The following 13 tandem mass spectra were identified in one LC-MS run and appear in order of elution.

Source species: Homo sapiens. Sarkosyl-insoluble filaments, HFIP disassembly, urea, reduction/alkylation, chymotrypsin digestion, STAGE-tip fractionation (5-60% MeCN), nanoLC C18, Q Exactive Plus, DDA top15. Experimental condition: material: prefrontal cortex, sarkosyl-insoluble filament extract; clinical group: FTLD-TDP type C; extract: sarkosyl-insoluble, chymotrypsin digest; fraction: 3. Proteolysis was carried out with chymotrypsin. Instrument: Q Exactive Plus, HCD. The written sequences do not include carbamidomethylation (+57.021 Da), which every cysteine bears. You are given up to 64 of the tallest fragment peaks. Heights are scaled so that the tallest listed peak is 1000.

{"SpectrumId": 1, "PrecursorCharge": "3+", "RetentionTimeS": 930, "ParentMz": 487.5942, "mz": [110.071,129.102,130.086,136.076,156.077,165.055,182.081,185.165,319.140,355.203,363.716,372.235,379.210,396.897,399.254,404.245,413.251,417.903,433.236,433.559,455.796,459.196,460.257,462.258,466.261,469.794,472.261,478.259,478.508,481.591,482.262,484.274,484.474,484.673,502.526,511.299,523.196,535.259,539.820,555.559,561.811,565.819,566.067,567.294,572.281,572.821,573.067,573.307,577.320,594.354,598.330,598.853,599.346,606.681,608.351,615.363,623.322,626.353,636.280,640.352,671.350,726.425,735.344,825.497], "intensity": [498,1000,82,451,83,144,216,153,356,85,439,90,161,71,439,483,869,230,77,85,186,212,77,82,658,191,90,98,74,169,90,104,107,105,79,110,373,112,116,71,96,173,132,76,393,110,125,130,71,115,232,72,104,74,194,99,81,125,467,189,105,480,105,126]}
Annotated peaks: 110.071: H immonium, 136.076: Y immonium, 182.081: y(1)+, 319.140: y(2)+, 363.716: b(6)++, 372.235: b(3)+, 404.245: b(7)-H2O++, 413.251: b(7)++, 459.196: y(4)-CH4SO+, 466.261: p-CH4SO+++, 469.794: b(8)++, 481.591: p-H2O+++, 511.299: internal KRPE, 523.196: y(4)+, 572.281: y(5)-CH4SO+, 598.330: b(5)+, 623.322: y(10)++, 636.280: y(5)+, 640.352: b(11)++, 671.350: y(6)-CH4SO+, 726.425: b(6)+, 735.344: y(6)+, 825.497: b(7)+
Potential peptides:
* SKRPEKVIGM(ox)HY (confidence 0.99)
Elemental formula: C64H105N19O18S
Error: +0.1 ppm
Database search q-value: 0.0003
Precursor neutral mass: 1459.761 Da
Cleavage: one end was not made by the enzyme

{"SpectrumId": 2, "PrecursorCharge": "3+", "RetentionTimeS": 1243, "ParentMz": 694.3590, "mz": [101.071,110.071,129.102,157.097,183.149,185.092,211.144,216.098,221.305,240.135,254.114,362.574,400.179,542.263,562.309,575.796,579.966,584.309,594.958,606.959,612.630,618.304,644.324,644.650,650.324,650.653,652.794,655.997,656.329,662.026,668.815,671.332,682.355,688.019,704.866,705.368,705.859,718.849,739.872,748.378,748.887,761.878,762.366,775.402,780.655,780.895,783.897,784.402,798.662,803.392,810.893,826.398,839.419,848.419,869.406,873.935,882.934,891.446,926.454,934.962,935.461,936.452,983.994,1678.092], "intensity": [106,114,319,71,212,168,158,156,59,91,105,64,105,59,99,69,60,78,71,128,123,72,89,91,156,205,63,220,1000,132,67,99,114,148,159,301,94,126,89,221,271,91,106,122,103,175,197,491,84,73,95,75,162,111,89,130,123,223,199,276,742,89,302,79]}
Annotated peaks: 101.071: Q immonium, 110.071: H immonium, 183.149: a(2)+, 211.144: b(2)+, 400.179: internal PSSQ, 562.309: y(5)+, 584.309: b(6)+, 655.997: y(19)+++, 656.329: y(12)++, 671.332: b(7)+, 682.355: y(6)-NH3+, 688.019: p-NH3+++, 704.866: y(13)++, 705.368: y(13)++ isotope, 739.872: y(14)-NH3++, 748.378: y(14)++, 783.897: y(15)++, 784.402: y(15)++ isotope, 839.419: y(16)-NH3++, 882.934: y(17)-NH3++, 891.446: y(17)++, 926.454: y(18)-NH3++, 934.962: y(18)++, 935.461: y(18)++ isotope
Potential peptides:
* LPSSQASPSRPSQGHSKSQL with an M+2 precursor (confidence 0.90)
Elemental formula: C86H143N29O31
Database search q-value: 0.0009
Precursor neutral mass: 2080.055 Da (M+2 peak)

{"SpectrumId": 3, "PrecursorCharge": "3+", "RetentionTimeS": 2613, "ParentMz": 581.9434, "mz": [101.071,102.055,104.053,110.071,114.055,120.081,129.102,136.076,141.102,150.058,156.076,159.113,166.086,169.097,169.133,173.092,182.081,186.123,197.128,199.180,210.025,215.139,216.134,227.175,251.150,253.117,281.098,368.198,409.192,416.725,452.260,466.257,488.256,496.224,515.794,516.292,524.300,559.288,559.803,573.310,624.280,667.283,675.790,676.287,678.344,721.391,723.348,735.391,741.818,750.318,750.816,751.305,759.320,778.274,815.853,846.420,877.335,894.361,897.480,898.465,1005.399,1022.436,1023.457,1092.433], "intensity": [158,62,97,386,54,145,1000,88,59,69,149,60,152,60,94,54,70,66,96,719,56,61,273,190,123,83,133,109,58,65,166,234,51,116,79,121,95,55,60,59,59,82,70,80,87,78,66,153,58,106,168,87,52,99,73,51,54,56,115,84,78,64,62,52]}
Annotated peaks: 101.071: Q immonium, 104.053: M immonium, 110.071: H immonium, 150.058: y(1)+, 199.180: a(2)+, 227.175: b(2)+, 281.098: y(2)+, 409.192: y(3)+, 496.224: y(4)+, 624.280: y(5)+, 723.348: y(6)+, 750.318: y(13)-H2O++, 750.816: y(13)-NH3++, 759.320: y(13)++, 1023.457: y(9)+
Potential peptides:
* LLQNDHNADVQSKMM (confidence 0.99)
Elemental formula: C71H118N22O25S2
Error: +0.2 ppm
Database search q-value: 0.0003
Precursor neutral mass: 1742.808 Da
Cleavage: one end was not made by the enzyme

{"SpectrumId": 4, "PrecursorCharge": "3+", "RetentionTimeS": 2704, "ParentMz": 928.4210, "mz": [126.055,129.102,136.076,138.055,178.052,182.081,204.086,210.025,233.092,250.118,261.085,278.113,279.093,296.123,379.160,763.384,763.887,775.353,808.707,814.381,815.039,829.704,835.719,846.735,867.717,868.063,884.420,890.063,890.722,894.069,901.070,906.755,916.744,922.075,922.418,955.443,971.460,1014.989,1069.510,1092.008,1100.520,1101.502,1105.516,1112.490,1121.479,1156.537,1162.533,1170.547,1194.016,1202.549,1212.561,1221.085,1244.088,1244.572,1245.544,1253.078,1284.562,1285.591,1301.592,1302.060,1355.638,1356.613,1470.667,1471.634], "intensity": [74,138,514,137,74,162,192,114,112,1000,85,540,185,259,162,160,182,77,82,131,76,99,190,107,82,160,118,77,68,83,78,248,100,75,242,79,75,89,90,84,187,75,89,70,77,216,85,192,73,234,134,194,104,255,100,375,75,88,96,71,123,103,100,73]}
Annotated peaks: 136.076: Y immonium, 182.081: y(1)+, 250.118: a(2)+, 261.085: b(2)-NH3+, 278.113: b(2)+, 279.093: y(2)-NH3+, 296.123: y(2)+, 379.160: b(3)+, 835.719: y(23)+++, 884.420: y(7)+, 906.755: p-CH4SO+++, 922.075: p-H2O+++, 922.418: p-NH3+++, 1014.989: y(18)++, 1069.510: y(9)+, 1092.008: y(20)-NH3++, 1100.520: y(20)++, 1112.490: b(21)-NH3++, 1156.537: y(10)+, 1170.547: y(22)-CH4SO++, 1202.549: y(22)++, 1244.572: y(23)-NH3++, 1253.078: y(23)++, 1355.638: y(12)+, 1470.667: y(13)+
Potential peptides:
* NYTGM(ox)GNSTNKKDAQSNAARDFVNY with an M+1 precursor (confidence 0.99)
Elemental formula: C115H176N36O43S
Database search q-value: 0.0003
Precursor neutral mass: 2782.241 Da (M+1 peak)

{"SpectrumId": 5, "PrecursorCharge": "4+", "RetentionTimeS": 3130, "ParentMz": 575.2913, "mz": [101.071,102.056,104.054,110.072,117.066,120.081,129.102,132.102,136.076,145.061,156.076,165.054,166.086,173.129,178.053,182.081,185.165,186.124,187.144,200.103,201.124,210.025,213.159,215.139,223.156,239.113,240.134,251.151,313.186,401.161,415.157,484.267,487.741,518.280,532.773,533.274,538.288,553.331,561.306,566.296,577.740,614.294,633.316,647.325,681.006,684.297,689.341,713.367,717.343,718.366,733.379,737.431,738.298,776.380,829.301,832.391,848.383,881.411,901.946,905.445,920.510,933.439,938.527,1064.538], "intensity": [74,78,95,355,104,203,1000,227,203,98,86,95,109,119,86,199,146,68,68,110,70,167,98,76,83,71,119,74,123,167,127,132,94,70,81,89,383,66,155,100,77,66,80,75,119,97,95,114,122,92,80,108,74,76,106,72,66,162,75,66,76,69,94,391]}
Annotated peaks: 102.056: E immonium, 104.054: M immonium, 110.072: H immonium, 117.066: a(2)+, 120.081: F immonium, 132.102: y(1)+, 145.061: b(2)+, 215.139: y(2)-H2O+, 240.134: b(3)-H2O+, 313.186: internal KPS, 487.741: b(9)++, 532.773: y(9)++, 533.274: y(9)++ isotope, 633.316: b(6)+, 718.366: y(18)+++, 733.379: y(6)+, 776.380: y(13)++, 1064.538: y(9)+
Potential peptides:
* GSLTHHINNMKPSFTRENTL with an M+1 precursor (confidence 0.90)
Elemental formula: C98H157N31O31S
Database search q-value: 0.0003
Precursor neutral mass: 2297.136 Da (M+1 peak)

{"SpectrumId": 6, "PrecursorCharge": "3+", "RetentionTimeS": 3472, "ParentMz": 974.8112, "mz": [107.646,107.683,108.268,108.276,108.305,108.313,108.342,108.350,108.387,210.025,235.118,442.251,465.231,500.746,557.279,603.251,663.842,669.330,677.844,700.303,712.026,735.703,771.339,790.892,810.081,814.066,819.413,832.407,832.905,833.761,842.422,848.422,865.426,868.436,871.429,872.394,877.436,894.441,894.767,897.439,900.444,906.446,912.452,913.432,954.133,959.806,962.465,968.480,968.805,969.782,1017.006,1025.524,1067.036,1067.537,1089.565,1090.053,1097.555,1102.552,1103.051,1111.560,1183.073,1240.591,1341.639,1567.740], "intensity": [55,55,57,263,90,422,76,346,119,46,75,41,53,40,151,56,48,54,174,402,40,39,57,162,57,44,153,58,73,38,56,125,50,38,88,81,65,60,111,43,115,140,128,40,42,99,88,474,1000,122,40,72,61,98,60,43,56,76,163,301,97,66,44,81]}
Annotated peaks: 235.118: internal PH, 442.251: b(3)+, 465.231: b(7)++, 500.746: b(8)++, 557.279: b(4)+, 603.251: y(5)+, 669.330: b(12)-NH3++, 677.844: b(12)++, 700.303: y(6)+, 771.339: y(7)+, 790.892: b(14)++, 832.407: b(15)-H2O++, 832.905: b(15)-NH3++, 872.394: y(8)+, 968.480: p-H2O+++, 968.805: p-NH3+++, 1017.006: b(19)-NH3++, 1025.524: b(19)++, 1067.036: b(20)-H2O++, 1067.537: b(20)-NH3++, 1097.555: b(9)+, 1102.552: b(21)-H2O++, 1103.051: b(21)-NH3++, 1111.560: b(21)++, 1183.073: y(23)++, 1240.591: y(12)+, 1341.639: y(13)+, 1567.740: y(15)+
Potential peptides:
* RERDSERAPASVPETPTAVTAPHSSSW with an M+1 precursor (confidence 0.99)
Elemental formula: C123H193N39O44
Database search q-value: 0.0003
Precursor neutral mass: 2921.412 Da (M+1 peak)

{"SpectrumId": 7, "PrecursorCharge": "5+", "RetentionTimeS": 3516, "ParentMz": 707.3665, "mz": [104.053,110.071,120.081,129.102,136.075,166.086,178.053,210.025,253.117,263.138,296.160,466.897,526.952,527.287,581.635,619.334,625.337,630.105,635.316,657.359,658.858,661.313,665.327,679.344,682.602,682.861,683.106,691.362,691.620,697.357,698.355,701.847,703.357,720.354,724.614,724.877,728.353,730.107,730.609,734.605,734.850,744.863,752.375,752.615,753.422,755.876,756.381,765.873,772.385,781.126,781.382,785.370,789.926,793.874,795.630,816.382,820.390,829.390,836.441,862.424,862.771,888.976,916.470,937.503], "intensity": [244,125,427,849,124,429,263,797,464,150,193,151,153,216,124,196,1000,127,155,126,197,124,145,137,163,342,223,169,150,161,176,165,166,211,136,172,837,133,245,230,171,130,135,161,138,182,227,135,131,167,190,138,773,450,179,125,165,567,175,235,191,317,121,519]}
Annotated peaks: 104.053: M immonium, 296.160: internal PPT, 466.897: b(13)+++, 526.952: y(14)+++, 527.287: y(14)+++ isotope, 625.337: y(17)+++, 635.316: b(12)++, 703.357: p-H2O^5, 728.353: b(14)++, 789.926: y(14)++, 793.874: b(15)++, 820.390: b(16)-H2O++, 829.390: b(16)++, 888.976: y(16)++, 937.503: y(17)++
Potential peptides:
* RGSLKDPAGCLNEGMAPPTPPKNPEEEQKAKAL with an M+2 precursor (confidence 0.90)
Elemental formula: C150H248N44O50S2
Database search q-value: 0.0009
Precursor neutral mass: 3531.796 Da (M+2 peak)

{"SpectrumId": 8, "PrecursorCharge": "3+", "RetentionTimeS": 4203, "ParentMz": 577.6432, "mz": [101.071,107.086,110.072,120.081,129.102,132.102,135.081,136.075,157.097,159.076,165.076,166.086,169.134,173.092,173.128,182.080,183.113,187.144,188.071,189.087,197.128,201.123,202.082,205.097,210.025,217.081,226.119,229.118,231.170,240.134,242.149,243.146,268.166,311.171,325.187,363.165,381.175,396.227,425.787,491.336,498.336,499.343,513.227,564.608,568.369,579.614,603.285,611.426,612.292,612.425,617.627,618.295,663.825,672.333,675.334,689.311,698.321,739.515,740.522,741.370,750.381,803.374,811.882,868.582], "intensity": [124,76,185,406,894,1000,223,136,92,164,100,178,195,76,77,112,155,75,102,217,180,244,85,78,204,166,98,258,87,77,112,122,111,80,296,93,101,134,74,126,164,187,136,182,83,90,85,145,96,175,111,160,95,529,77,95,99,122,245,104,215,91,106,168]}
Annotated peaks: 120.081: F immonium, 132.102: y(1)+, 226.119: b(2)-NH3+, 231.170: y(2)+, 243.146: b(2)+, 311.171: internal PVN, 513.227: internal PVNSD, 663.825: b(12)-NH3++, 672.333: b(12)++, 741.370: b(14)-H2O++, 750.381: b(14)++
Potential peptides:
* KNPEKSFPVNSDVGVL with an M+1 precursor (confidence 0.90)
Elemental formula: C77H124N20O25
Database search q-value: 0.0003
Precursor neutral mass: 1729.908 Da (M+1 peak)

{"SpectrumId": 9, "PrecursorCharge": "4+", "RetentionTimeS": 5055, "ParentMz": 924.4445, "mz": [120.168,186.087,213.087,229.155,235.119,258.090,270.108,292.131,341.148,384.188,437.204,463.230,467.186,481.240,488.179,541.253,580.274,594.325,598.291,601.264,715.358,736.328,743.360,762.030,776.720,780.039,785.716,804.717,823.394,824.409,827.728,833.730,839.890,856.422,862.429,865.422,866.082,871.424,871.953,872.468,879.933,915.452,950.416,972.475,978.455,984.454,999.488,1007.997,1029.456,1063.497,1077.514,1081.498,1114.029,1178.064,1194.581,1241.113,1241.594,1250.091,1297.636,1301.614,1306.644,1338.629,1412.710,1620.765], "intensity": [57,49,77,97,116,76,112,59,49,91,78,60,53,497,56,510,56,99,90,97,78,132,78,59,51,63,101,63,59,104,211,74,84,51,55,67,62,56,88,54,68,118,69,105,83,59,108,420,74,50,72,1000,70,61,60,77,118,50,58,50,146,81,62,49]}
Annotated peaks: 186.087: internal AN, 213.087: internal PD, 235.119: internal PH, 258.090: internal PC, 270.108: internal PDG, 341.148: internal APDG, 384.188: y(3)+, 463.230: y(4)-H2O+, 481.240: y(4)+, 488.179: internal PCTE, 541.253: y(9)++, 594.325: y(5)+, 601.264: internal PCTEL, 715.358: b(12)++, 736.328: b(6)+, 762.030: b(21)+++, 785.716: b(22)+++, 804.717: b(23)+++, 823.394: b(14)++, 824.409: y(7)+, 833.730: b(24)+++, 839.890: y(16)++, 871.424: b(25)+++, 879.933: b(15)++, 915.452: b(16)++, 972.475: b(17)++, 978.455: b(8)+, 984.454: y(8)+, 999.488: b(18)-NH3++, 1007.997: b(18)++, 1063.497: y(9)-H2O+, 1077.514: b(9)+, 1081.498: y(9)+, 1114.029: b(20)++, 1178.064: b(22)++, 1194.581: y(10)+, 1250.091: b(24)++, 1297.636: b(25)-H2O++, 1301.614: b(11)+, 1306.644: b(25)++, 1338.629: y(12)+
Potential peptides:
* AREYTDLEVSHKSEIANAPDGAGSLPCTELPHDL with an M+2 precursor (confidence 0.99)
Elemental formula: C157H246N44O57S
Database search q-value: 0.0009
Precursor neutral mass: 3693.749 Da (M+2 peak)

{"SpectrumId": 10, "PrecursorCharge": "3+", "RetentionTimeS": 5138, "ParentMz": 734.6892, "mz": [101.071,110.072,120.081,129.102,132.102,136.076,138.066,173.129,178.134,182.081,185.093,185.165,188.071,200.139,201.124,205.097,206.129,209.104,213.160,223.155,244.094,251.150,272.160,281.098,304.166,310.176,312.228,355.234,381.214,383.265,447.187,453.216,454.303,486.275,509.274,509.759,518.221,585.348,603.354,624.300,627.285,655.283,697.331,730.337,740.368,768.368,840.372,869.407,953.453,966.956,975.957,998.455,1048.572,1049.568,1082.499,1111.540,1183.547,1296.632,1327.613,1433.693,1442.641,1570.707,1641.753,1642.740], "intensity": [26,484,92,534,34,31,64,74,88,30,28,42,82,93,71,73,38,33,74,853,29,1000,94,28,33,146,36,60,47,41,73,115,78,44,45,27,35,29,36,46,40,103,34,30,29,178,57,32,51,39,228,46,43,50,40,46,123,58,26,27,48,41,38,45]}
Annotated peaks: 101.071: Q immonium, 110.072: H immonium, 120.081: F immonium, 136.076: Y immonium, 182.081: y(1)+, 185.093: internal PS, 200.139: internal AK, 209.104: internal AH, 223.155: a(2)+, 244.094: internal DQ, 251.150: b(2)+, 310.176: y(2)+, 381.214: y(3)+, 447.187: internal PSFD, 453.216: b(8)++, 509.274: y(4)+, 509.759: b(9)++, 518.221: internal PSFDA, 624.300: y(5)+, 655.283: internal PSFDAH, 697.331: b(6)+, 740.368: a(7)+, 768.368: b(7)+, 840.372: y(7)+, 953.453: y(8)+, 966.956: y(17)-H2O++, 975.957: y(17)++, 1082.499: y(9)+, 1183.547: y(10)+, 1296.632: y(11)+, 1433.693: y(12)+
Potential peptides:
* HLPSFDAHLTELTDDQAKY with an M+1 precursor (confidence 0.99)
Elemental formula: C98H145N25O33
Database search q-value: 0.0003
Precursor neutral mass: 2201.046 Da (M+1 peak)

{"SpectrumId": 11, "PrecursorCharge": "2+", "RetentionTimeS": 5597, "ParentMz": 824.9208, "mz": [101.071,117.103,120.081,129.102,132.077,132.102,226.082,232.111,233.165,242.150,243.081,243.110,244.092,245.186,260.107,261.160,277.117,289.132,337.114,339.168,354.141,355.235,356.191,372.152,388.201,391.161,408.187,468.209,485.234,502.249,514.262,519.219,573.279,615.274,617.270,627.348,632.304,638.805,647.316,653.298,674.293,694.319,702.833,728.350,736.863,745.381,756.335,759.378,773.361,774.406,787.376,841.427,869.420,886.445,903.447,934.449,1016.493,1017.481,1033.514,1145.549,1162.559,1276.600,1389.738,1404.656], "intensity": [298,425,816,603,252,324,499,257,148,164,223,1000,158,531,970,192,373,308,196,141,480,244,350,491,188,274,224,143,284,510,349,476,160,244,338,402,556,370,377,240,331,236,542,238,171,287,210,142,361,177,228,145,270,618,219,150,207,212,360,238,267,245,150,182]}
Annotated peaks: 101.071: Q immonium, 120.081: F immonium, 132.102: y(1)+, 226.082: internal EN-H2O, 232.111: a(2)+, 233.165: internal LF-CO, 242.150: internal QL, 243.110: internal NQ, 244.092: internal EN, 245.186: y(2)+, 260.107: b(2)+, 261.160: internal LF, 277.117: internal FE, 289.132: internal CK, 354.141: internal ENQ-H2O, 355.235: y(3)-H2O+, 356.191: internal NQL, 372.152: internal ENQ, 388.201: b(3)+, 391.161: internal FEN, 485.234: internal ENQL, 502.249: b(4)+, 519.219: internal FENQ, 617.270: b(5)+, 638.805: b(11)++, 674.293: b(6)+, 694.319: b(12)-NH3++, 702.833: b(12)++, 756.335: b(7)-NH3+, 759.378: b(13)++, 773.361: b(7)+, 869.420: b(8)-NH3+, 886.445: b(8)+, 1016.493: b(9)-NH3+, 1033.514: b(9)+, 1162.559: b(10)+, 1276.600: b(11)+, 1389.738: y(12)+, 1404.656: b(12)+
Potential peptides:
* VCKNN(deam)GVLFENQLL (confidence 0.85)
* VCKN(deam)NGVLFENQLL (confidence 0.15)
Same sequence; the site is what is uncertain.
Elemental formula: C72H117N19O23S
Error: -1.2 ppm
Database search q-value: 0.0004
Precursor neutral mass: 1647.827 Da

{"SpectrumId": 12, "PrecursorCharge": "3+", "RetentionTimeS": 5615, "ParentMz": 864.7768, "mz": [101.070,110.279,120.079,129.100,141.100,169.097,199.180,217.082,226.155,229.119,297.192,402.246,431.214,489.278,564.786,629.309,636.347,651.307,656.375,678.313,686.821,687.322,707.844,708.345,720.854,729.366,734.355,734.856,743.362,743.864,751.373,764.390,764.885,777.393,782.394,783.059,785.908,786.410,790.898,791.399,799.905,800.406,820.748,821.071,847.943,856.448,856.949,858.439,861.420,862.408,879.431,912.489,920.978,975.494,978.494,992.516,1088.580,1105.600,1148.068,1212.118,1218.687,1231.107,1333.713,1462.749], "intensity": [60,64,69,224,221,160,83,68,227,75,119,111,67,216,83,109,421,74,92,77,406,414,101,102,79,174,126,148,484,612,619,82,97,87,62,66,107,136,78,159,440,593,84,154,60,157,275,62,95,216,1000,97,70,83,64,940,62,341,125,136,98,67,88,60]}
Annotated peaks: 101.070: Q immonium, 120.079: F immonium, 141.100: a(2)+, 169.097: b(2)+, 217.082: internal SE, 226.155: internal PK, 229.119: y(2)-NH3+, 297.192: b(3)+, 402.246: y(3)+, 431.214: y(7)-H2O++, 489.278: y(4)+, 564.786: b(11)++, 629.309: b(12)++, 636.347: y(5)+, 656.375: b(7)+, 678.313: b(13)-NH3++, 686.821: b(13)++, 687.322: b(13)++ isotope, 734.856: b(14)-NH3++, 743.362: b(14)++, 743.864: b(14)++ isotope, 751.373: y(6)+, 790.898: b(15)-H2O++, 791.399: b(15)-NH3++, 799.905: b(15)++, 800.406: b(15)++ isotope, 856.448: b(16)++, 856.949: b(16)++ isotope, 858.439: p-NH3+++, 861.420: y(7)-H2O+, 862.408: y(7)-NH3+, 879.431: y(7)+, 912.489: b(9)+, 975.494: y(8)-NH3+, 992.516: y(8)+, 1088.580: y(9)-NH3+, 1105.600: y(9)+, 1218.687: y(10)+, 1333.713: y(11)+, 1462.749: y(12)+
Potential peptides:
* APKGSSKQQSEEDLLLQDFSRNL with an M+2 precursor (confidence 0.90)
Elemental formula: C110H180N32O40
Precursor neutral mass: 2591.309 Da (M+2 peak)

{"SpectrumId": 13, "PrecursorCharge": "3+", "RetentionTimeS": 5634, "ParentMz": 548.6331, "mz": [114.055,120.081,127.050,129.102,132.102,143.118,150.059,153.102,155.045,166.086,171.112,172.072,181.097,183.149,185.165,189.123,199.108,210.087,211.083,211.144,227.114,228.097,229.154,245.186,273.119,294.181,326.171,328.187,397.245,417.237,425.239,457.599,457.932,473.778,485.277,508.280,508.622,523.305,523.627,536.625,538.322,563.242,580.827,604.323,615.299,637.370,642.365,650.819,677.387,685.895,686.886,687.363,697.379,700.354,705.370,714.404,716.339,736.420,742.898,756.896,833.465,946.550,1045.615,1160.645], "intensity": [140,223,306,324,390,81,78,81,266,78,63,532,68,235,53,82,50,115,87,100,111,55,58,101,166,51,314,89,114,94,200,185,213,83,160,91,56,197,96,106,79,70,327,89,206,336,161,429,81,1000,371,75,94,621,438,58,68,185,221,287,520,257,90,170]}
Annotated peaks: 132.102: y(1)+, 155.045: b(2)-NH3+, 171.112: y(2)-H2O+, 172.072: b(2)+, 181.097: internal TP-H2O, 183.149: internal PL-CO, 189.123: y(2)+, 199.108: internal TP, 211.144: internal PL, 273.119: b(3)+, 326.171: internal PLD, 328.187: internal LDV, 417.237: y(7)++, 425.239: internal PLDV, 457.599: y(12)+++, 457.932: y(12)+++ isotope, 473.778: y(8)++, 538.322: internal PLDVI, 580.827: y(10)++, 604.323: y(5)+, 637.370: y(11)++, 677.387: y(12)-NH3++, 685.895: y(12)++, 687.363: y(6)-H2O+, 705.370: y(6)+, 736.420: y(13)++, 833.465: y(7)+, 946.550: y(8)+, 1045.615: y(9)+, 1160.645: y(10)+
Potential peptides:
* GNTPLDVIKTRMQGL with an M+1 precursor (confidence 0.85)
Elemental formula: C70H123N21O22S
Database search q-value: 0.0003
Precursor neutral mass: 1642.877 Da (M+1 peak)